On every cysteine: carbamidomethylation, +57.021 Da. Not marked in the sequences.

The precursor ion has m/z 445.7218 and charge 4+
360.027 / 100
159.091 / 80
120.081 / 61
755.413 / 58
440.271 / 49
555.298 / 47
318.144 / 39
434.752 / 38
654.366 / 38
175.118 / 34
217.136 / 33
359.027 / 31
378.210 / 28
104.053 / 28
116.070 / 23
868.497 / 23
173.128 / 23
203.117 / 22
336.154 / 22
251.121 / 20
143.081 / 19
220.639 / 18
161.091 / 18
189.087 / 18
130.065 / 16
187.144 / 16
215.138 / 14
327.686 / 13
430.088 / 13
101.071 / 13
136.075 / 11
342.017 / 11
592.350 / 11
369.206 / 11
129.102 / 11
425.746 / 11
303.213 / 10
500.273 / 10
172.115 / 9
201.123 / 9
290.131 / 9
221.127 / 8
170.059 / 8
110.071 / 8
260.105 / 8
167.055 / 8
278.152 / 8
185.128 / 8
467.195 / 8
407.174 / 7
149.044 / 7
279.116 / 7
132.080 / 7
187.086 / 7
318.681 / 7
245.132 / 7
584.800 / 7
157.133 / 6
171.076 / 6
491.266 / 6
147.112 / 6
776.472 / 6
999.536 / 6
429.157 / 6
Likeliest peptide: STFMQWMLTVDHKR
Confidence: 99%
Mass error: -0.9 ppm; Cleavages seen: 11 of 13; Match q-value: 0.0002; Neutral mass: 1778.858 Da; Residues the ladder does not order: S1-T2, Q5-W6
What each peak is: imm Q 101.07; imm M 104.05; imm H 110.07; imm F 120.08; imm W 159.09; a2 161.09; b2-H2O 171.08; int(TV-CO) 173.13; y1 175.12; int(LT-CO) 187.14; b2 189.09; int(TV) 201.12; int(LT) 215.14; int(ML-CO) 217.14; y3 2+ 220.64; int(ML) 245.13; int(FM-CO) 251.12; int(MQ) 260.11; y4 2+ 278.15; int(FM) 279.12; y2 303.21; b3-H2O 318.14; y5-H2O 2+ 318.68; y5 2+ 327.69; b3 336.15; y6-H2O 2+ 369.21; y6 2+ 378.21; int(FMQ) 407.17; y7-H2O 2+ 425.75; y7 2+ 434.75; y3 440.27; b4 467.20; y8-H2O 2+ 491.27; y8 2+ 500.27; y4 555.30; y9-NH3 2+ 584.80; y5 654.37; y6 755.41; y7 868.50; y8 999.54

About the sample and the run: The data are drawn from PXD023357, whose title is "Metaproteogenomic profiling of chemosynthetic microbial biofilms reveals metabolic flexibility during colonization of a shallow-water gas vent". The sample: organism: microbial mat metagenome (Epsilon- and Gammaproteobacteria); material: filamentous microbial biofilm; setting: shallow-water marine gas vent, about 3 m depth; extract: total protein, Laemmli buffer and urea, in-gel trypsin digest; method: label-free nanoLC-MS/MS, C18, Q Exactive HF, data-dependent acquisition. The peptides come from proteins digested with trypsin.